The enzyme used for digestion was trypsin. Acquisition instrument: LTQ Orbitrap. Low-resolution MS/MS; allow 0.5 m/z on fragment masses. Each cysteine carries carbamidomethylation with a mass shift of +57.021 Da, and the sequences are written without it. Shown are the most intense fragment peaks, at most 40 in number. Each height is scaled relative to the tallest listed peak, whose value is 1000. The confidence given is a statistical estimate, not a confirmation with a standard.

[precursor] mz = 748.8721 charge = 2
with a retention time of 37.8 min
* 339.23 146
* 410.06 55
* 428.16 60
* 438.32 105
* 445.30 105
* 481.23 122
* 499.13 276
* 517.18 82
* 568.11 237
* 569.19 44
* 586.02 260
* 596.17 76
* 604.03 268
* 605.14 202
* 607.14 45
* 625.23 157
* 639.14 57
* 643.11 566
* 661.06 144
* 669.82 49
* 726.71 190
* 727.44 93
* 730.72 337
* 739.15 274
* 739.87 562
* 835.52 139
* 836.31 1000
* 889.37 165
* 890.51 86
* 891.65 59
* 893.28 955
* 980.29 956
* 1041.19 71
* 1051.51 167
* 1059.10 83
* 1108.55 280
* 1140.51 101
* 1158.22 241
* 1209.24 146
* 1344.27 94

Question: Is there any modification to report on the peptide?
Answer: Yes, the peptide carries a heavy SILAC label on K16.

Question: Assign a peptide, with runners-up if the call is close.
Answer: TGETGASGPPGFVGEK[Label:13C(6)]
Assignment confidence: 0.99

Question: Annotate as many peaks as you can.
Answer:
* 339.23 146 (y3)
* 410.06 55 (n/a)
* 428.16 60 (b5-H2O)
* 438.32 105 (y4 or y9-H2O^2)
* 445.30 105 (n/a)
* 481.23 122 (n/a)
* 499.13 276 (b6-H2O)
* 517.18 82 (b6)
* 568.11 237 (y5-NH3)
* 569.19 44 (y5-NH3 M+1)
* 586.02 260 (b7-H2O)
* 596.17 76 (y13-H2O^2)
* 604.03 268 (b7)
* 605.14 202 (n/a)
* 607.14 45 (n/a)
* 625.23 157 (y6-NH3)
* 639.14 57 (n/a)
* 643.11 566 (b8-H2O)
* 661.06 144 (b8)
* 669.82 49 (y14^2)
* 726.71 190 (n/a)
* 727.44 93 (n/a)
* 730.72 337 (n/a)
* 739.15 274 (y7)
* 739.87 562 (precursor-H2O^2)
* 835.52 139 (n/a)
* 836.31 1000 (y8)
* 889.37 165 (n/a)
* 890.51 86 (n/a)
* 891.65 59 (n/a)
* 893.28 955 (y9)
* 980.29 956 (y10)
* 1041.19 71 (b12-H2O)
* 1051.51 167 (y11)
* 1059.10 83 (b12)
* 1108.55 280 (y12)
* 1140.51 101 (b13-H2O)
* 1158.22 241 (b13)
* 1209.24 146 (y13)
* 1344.27 94 (b15)

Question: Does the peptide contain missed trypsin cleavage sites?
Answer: No, none.